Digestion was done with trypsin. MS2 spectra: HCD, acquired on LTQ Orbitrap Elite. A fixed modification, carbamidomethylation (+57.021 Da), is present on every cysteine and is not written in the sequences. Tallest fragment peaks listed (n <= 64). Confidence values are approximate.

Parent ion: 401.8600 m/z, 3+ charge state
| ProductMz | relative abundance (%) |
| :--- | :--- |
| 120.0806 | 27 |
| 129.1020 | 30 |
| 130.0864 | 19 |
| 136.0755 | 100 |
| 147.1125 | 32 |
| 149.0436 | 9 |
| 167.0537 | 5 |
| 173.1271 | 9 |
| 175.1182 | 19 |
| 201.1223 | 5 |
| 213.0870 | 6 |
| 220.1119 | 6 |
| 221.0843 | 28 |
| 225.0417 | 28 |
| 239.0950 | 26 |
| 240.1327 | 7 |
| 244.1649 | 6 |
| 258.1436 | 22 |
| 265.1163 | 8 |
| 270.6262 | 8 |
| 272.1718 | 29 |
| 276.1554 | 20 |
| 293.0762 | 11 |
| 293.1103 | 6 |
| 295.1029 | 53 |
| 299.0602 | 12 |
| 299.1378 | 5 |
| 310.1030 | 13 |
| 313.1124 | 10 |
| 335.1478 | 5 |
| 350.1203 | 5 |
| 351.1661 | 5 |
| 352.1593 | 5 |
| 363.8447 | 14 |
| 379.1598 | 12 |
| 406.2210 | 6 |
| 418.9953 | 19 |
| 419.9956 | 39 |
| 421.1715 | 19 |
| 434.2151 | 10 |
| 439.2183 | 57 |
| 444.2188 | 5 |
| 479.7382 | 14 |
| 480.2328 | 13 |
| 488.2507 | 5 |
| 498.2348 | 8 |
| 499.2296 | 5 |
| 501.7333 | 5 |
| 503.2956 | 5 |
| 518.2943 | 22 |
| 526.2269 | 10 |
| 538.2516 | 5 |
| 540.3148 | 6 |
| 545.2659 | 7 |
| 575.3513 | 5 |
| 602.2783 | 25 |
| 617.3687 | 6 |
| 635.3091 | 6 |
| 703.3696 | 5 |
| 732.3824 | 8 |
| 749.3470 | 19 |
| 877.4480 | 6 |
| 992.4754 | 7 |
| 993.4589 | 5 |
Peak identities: 120.08 [F immonium], 129.10 [y1-18], 130.09 [y1-17], 136.08 [Y immonium], 147.11 [y1], 220.11 [y3^2], 258.14 [y2-18], 276.16 [y2], 299.14 [a3], 310.10 [b3-17], 363.84 [y8^3], 439.22 [y3], 488.25 [int PDKF], 545.27 [y8^2], 602.28 [y4], 749.35 [y5], 877.45 [y6], 992.48 [y7]
Peptide call: NPDKFYYEK
Conf.: near certain, 99%
Competing matches: nothing close
Monoisotopic mass: 1202.5608 Da | Error: -2.2 ppm | Bonds covered: 8 of 8 | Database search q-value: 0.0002 | Precursor neutral mass: 1202.558 Da | Order not shown by the fragments: none